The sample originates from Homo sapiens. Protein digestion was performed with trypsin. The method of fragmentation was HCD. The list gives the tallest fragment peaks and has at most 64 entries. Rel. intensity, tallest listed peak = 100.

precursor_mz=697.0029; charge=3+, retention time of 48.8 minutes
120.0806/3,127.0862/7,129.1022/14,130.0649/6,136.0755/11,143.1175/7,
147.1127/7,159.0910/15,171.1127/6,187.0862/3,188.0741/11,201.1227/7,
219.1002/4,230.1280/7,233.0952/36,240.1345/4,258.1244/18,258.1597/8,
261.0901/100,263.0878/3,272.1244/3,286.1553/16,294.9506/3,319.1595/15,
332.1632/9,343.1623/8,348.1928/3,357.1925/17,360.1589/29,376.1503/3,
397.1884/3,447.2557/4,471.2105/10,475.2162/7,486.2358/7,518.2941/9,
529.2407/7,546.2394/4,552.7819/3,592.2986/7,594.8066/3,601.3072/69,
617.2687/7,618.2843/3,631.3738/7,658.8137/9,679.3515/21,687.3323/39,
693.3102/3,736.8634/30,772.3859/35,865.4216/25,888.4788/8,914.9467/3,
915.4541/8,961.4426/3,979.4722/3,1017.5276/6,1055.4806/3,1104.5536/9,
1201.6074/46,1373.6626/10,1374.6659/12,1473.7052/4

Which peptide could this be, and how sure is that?
MEVWAVGDPSEEQLAKGN[Deamidated]K (99%)

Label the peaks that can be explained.
261.0901 b2 | 601.3072 y11(2+) | 1201.6074 y11 | 687.3323 y13(2+) | 233.0952 a2 | 772.3859 y15(2+) | 736.8634 y14(2+) | 360.1589 b3 | 865.4216 y16(2+) | 258.1244 int WA | 357.1925 int VWA | 286.1553 int VW | 159.0910 immonium W | 319.1595 y3 | 129.1022 y1-H2O | 1374.6659 y13+i | 1373.6626 y13 | 1104.5536 y10 | 332.1632 a3 | 658.8137 y12(2+) | 518.2941 y5 | 258.1597 int VW-CO | 888.4788 y8 | 343.1623 int AVGD | 143.1175 int AV-CO | 592.2986 y11-H2O(2+) | 147.1127 y1 | 617.2687 b5 | 486.2358 int EVWA | 230.1280 int WA-CO | 631.3738 y6 | 1017.5276 y9 | 171.1127 int AV | 447.2557 y4 | 546.2394 b4 | 979.4722 y18(2+) | 552.7819 y10(2+) | 914.9467 y17(2+) | 272.1244 int VGD

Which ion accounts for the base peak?
m/z 261.0901: b2, the first 2 residues (ME), charge 1+.

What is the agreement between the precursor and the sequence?
The computed m/z is 697.0017; the error is therefore +1.7 ppm.

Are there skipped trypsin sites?
1 missed, following K16.

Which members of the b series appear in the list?
b2, b3, b4 and b5.